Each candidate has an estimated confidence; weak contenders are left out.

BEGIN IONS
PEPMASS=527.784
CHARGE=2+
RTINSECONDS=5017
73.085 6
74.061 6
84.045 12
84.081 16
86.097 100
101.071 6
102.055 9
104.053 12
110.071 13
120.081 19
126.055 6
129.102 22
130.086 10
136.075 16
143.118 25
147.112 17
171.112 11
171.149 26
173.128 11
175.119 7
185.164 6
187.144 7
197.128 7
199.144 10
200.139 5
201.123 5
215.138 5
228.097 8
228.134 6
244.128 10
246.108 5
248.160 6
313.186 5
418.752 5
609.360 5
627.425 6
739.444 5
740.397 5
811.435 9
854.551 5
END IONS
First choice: SGVAMTFLTK
Confidence: confident
Chemical formula: C47H79N11O14S; Theoretical neutral mass: 1053.5529 Da; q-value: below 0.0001; Organism: Sparus aurata; Observed mass: 1053.553 Da; Order not fixed by the main ion series: S1-V3, T6-L8
Fragment assignments:
m/z 74.061: imm T
m/z 84.081: imm K-17
m/z 86.097: imm L/I
m/z 104.053: imm M
m/z 120.081: imm F
m/z 129.102: y1-18
m/z 130.086: y1-17
m/z 143.118: internal-VA-28
m/z 147.112: y1
m/z 171.112: internal-VA
m/z 187.144: internal-LT-28
m/z 197.128: internal-LT-18
m/z 215.138: internal-LT
m/z 228.134: internal-GVA
m/z 244.128: b3
m/z 248.160: y2
m/z 609.360: y5
m/z 740.397: y6
m/z 811.435: y7

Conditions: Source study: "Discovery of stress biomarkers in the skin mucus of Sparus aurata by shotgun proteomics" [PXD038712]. The sample material stems from Sparus aurata. Protease: trypsin. The mass spectrometer was Q Exactive.